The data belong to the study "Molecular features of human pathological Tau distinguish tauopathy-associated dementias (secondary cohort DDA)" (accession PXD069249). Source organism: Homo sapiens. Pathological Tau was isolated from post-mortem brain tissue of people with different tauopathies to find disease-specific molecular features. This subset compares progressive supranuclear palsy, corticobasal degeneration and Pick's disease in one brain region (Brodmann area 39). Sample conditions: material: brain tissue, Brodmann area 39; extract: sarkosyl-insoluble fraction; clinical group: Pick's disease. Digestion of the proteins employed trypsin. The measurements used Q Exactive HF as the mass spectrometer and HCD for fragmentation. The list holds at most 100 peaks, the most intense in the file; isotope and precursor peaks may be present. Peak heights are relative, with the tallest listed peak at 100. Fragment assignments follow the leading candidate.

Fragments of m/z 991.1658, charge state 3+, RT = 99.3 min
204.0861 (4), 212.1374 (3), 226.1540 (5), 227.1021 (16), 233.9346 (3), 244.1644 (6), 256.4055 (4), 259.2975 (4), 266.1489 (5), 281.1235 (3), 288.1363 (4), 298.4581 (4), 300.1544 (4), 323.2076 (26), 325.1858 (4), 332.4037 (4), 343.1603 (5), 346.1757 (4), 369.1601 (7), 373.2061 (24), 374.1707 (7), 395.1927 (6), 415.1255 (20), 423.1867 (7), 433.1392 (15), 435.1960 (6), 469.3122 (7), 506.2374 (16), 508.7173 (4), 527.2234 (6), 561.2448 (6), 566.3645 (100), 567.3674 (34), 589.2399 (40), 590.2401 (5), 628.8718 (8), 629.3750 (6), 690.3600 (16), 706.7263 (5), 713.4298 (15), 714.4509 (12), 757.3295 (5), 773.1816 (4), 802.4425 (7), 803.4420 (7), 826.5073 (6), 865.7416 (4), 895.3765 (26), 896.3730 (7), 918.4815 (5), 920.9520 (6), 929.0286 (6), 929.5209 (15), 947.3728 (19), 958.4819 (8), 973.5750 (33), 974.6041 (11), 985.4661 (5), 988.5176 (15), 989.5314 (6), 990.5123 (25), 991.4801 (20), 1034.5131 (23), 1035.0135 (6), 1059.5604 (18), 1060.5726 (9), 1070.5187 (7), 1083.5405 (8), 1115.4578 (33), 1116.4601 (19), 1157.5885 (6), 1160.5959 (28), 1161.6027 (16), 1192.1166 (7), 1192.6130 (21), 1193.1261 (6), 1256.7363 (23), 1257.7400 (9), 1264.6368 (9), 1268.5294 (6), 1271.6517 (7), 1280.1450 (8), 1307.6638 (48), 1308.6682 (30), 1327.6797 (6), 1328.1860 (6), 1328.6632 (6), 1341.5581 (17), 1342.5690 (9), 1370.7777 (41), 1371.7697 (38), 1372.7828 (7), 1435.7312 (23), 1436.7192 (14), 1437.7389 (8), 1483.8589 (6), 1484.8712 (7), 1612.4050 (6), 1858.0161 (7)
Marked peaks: 244.1644: y2 | 469.3122: y4 | 566.3645: y5 | 713.4298: y6 | 826.5073: y7 | 973.5750: y8 | 1256.7363: y11 | 628.8718: y11^2 | 1370.7777: y13 | 1483.8589: y14 | 929.0286: y17^2 | 1192.1166: y22^2 | 1327.6797: y24^2 | 589.2399: b5 | 947.3728: b8 | 1115.4578: b10 | 1341.5581: b12 | 226.1540: y2-H2O | 561.2448: a5 | 266.1489: internal-PAP | 323.2076: internal-PPK | 325.1858: internal-LGGP | 369.1601: internal-PPC[+71.0371] | 374.1707: internal-PEF | 395.1927: internal-PAPE | 527.2234: internal-PSC[+71.0371]PA | 567.3674: y5 iso1 | 590.2401: b5 iso1 | 629.3750: y11^2 iso1 | 1116.4601: b10 iso1 | 1257.7400: y11 iso1 | 1328.1860: y24^2 iso1 | 1342.5690: b12 iso1 | 1371.7697: y13 iso1 | 1372.7828: y13 iso2 | 1484.8712: y14 iso1
Rank 1: YGPPC[+71.0371]PSC[+71.0371]PAPEFLGGPSVFLFPPKPK (0.99)
Formula: C142H207N31O35S2
Mass error: -1.9 ppm
Matched intensity: 46%
From protein: Immunoglobulin heavy constant gamma 4 (IGHG4, P01861)
Organism: Homo sapiens
Precursor neutral mass: 2970.476 Da
Order taken from the database: Y1-P3, P4-C5, P6-C8, P9-A10, P11-E12, P17-V19, P24-K25, P26-K27